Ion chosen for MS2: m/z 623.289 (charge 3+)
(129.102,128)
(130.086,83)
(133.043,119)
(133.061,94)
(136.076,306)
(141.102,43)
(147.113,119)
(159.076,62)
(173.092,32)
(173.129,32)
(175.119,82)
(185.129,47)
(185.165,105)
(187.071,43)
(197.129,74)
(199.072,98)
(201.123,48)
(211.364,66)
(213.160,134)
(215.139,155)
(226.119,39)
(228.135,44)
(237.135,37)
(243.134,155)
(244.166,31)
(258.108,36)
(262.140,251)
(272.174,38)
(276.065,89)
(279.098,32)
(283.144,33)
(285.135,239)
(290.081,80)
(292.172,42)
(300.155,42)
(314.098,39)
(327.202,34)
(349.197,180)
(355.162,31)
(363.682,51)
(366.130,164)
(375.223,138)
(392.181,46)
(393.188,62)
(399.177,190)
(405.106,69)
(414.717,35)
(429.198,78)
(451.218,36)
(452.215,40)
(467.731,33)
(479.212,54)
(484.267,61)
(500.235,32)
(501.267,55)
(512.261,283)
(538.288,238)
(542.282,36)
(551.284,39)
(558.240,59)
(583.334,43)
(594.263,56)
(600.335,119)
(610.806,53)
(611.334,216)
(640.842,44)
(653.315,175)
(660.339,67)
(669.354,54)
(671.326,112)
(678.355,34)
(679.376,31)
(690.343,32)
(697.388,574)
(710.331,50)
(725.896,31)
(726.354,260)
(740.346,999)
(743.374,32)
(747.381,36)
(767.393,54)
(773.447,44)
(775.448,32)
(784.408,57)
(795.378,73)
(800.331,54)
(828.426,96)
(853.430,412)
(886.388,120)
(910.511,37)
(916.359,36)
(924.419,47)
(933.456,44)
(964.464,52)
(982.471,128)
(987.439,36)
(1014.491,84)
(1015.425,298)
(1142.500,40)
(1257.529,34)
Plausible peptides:
- FHNLVDC(cam)EISDYLDK | 99%
Modified residues: carbamidomethylation on C7
Elemental formula: C82H122N20O28S
Calculated mass: 1866.8458 Da
Explained intensity: 63%
Cleavages seen: 13 of 14
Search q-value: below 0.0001
Neutral mass: 1866.845 Da
Peak assignments:
147.113 y1 +K
262.140 y2 +D
375.223 y3 +L
538.288 y4 +Y
653.315 y5 +D
740.346 y6 +S
853.430 y7 +I
982.471 y8 +E
1142.500 y9 +C(cam)
1257.529 y10 +D
285.135 b2 +FH
399.177 b3 +N
512.261 b4 +L
611.334 b5 +V
726.354 b6 +D
363.682 b6^2
886.388 b7 +C(cam)
1015.425 b8 +E
129.102 y1-H2O
130.086 y1-NH3
964.464 y8-H2O
484.267 a4
583.334 a5
987.439 a8
173.129 internal IS-CO
185.165 internal LV-CO
201.123 internal IS
213.160 internal LV
215.139 internal EI-CO
228.135 internal NL
243.134 internal EI
276.065 internal DC(cam)
279.098 internal DY
290.081 internal C(cam)E
327.202 internal NLV
366.130 internal SDY
392.181 internal DYL
405.106 internal DC(cam)E
479.212 internal ISDY
133.043 imm C(cam)
136.076 imm Y

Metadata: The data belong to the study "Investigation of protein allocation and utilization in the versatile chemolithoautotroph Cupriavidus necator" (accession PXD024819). The material is from Cupriavidus necator H16. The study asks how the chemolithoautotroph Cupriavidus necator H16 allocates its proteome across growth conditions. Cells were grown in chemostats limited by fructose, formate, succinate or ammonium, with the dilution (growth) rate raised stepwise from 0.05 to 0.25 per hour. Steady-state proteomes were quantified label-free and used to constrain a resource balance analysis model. Sample conditions: strain: H16 (DSM 428); genome: GCA_000009285.2; material: whole cells; setting: chemostat steady state; medium: minimal medium, ammonium limitation (fructose carbon source); dilution rate: 0.20 per hour. Protein cleavage by trypsin. The instrument in this experiment was Q Exactive HF; ions were fragmented by HCD.